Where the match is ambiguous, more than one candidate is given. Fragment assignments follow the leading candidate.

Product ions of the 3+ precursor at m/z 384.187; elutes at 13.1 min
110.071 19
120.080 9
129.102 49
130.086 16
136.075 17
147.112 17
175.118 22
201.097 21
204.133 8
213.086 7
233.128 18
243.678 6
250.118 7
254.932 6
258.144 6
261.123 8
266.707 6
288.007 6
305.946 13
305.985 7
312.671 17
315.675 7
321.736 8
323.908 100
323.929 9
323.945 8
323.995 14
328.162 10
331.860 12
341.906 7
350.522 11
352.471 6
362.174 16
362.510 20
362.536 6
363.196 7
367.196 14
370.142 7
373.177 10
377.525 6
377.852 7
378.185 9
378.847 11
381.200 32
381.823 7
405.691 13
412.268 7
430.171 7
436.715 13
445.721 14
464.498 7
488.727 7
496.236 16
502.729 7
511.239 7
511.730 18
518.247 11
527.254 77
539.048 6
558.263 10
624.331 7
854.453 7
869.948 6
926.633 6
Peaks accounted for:
147.112  y1 +K
204.133  y2 +G
367.196  y3 +Y
496.236  y4 +E
624.331  y5 +K
312.671  y5^2+
381.200  y6^2+ +H
445.721  y7^2+ +E
527.254  y8^2+ +Y
261.123  b2 +PY
328.162  b5^2+ +EHK
502.729  b8^2+ +EYG
129.102  y1-H2O
130.086  y1-NH3
436.715  y7-H2O^2+
518.247  y8-H2O^2+
233.128  a2
362.174  a3
378.185  parent-H2O^3+
430.171  internal YEH
558.263  internal YEHK
110.071  Imm-H
136.075  Imm-Y
Leading candidate: PYEHKEYGK [almost certain]
Modifications: none
Chemical formula: C53H75N13O16
Calculated mass: 1149.5455 Da
Intensity explained: 47%
Observed mass: 1149.539 Da

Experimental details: Sample details: run type: standard. Fragmentation type: HCD. The sample consists of synthetic peptides.